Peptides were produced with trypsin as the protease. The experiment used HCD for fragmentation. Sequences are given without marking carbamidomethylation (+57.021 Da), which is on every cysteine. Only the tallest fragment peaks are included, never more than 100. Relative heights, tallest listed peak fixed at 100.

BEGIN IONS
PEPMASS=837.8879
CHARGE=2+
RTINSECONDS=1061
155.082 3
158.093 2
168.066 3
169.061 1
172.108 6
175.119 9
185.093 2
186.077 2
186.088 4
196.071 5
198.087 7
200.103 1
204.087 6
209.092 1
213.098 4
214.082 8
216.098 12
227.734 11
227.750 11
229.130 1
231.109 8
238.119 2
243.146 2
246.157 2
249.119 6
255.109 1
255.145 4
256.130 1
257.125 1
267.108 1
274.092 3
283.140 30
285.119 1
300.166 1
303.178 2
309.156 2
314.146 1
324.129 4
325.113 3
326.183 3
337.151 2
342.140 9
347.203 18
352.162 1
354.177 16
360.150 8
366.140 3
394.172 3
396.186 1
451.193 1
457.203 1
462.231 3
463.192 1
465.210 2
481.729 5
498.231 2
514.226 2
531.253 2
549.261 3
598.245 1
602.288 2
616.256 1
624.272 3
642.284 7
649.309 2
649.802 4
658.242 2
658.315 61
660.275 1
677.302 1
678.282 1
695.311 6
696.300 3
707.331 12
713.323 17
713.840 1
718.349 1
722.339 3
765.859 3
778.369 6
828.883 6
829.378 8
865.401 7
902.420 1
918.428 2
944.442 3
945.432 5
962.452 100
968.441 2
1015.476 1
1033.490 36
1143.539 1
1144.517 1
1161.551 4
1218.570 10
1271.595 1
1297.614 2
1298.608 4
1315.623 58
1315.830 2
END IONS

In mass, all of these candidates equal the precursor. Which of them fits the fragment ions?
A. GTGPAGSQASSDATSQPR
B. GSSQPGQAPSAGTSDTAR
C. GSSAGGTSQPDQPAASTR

Chosen: B (GSSQPGQAPSAGTSDTAR). Per candidate, the matched b and y ions number 2 for A, 23 for B and 6 for C.

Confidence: secure
What each peak is:
175.119,y1
246.157,y2
347.203,y3
462.231,y4
549.261,y5
707.331,y7
778.369,y8
865.401,y9
962.452,y10
481.729,y10 2+
1033.490,y11
1161.551,y12
1218.570,y13
1315.623,y14
658.315,y14 2+
722.339,y15 2+
765.859,y16 2+
360.150,b4
457.203,b5
514.226,b6
642.284,b7
713.323,b8
968.441,b11
158.093,y1-NH3
229.130,y2-NH3
531.253,y5-H2O
944.442,y10-H2O
945.432,y10-NH3
1015.476,y11-H2O
1143.539,y12-H2O
1144.517,y12-NH3
1297.614,y14-H2O
649.309,y14-H2O 2+
649.802,y14-NH3 2+
214.082,b3-H2O
342.140,b4-H2O
624.272,b7-H2O
695.311,b8-H2O
696.300,b8-NH3
828.883,precursor-H2O 2+
829.378,precursor-NH3 2+
155.082,PG internal
172.108,QA-CO internal
185.093,PS internal
186.088,GQ internal
198.087,SQ-H2O internal
200.103,QA internal
216.098,SQ internal
238.119,APS-H2O internal
256.130,APS internal
257.125,GQA internal
283.140,QPG internal
354.177,PGQA internal